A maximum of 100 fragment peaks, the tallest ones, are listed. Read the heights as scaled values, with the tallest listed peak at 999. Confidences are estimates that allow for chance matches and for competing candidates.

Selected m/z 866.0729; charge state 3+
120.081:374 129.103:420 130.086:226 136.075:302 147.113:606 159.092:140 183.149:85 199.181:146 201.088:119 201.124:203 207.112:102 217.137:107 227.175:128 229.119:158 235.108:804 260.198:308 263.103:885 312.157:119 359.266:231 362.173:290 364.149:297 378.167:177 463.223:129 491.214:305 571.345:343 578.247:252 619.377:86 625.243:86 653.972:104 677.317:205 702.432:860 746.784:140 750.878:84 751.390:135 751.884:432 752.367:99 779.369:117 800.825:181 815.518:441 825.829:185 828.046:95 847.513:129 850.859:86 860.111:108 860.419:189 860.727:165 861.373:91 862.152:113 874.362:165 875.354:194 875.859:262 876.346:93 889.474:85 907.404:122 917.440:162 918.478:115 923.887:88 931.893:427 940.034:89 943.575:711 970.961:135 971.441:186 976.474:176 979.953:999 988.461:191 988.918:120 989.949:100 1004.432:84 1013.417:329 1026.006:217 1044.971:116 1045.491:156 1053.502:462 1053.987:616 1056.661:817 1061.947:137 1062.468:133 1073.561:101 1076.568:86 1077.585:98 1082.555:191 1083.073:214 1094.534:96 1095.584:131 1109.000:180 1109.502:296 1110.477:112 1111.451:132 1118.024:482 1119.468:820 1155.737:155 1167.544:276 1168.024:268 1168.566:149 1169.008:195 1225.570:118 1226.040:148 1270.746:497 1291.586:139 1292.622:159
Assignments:
120.081	imm. F
129.103	y1-H2O
130.086	y1-NH3
136.075	imm. Y
147.113	y1
159.092	imm. W
235.108	a2
260.198	y2
263.103	b2
312.157	int. PDV
359.266	y3
362.173	b3
491.214	b4
571.345	y5
970.961	y16-H2O++
971.441	y16-NH3++
979.953	y16++
1044.971	y17-NH3++
1053.502	y17++
1109.000	y18-H2O++
1109.502	y18-NH3++
1118.024	y18++
1167.544	y19++
Peptide matches:
- DFVEFPSQFNENWALYPDVLK with a potassium ion in place of a proton (+37.956 Da); the site is not settled 40%
Observed mass: 2595.197 Da

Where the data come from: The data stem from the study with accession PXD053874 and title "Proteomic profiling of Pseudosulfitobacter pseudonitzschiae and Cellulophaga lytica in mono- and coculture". Species in the dataset: Cellulophaga lytica and Pseudosulfitobacter pseudonitzschiae. Recorded for this sample: material: cells from agar colonies; medium: RMAR agar (1.2% agar). Enzyme used for proteolysis: trypsin. Instrument = Orbitrap Exploris 480; fragmentation = HCD.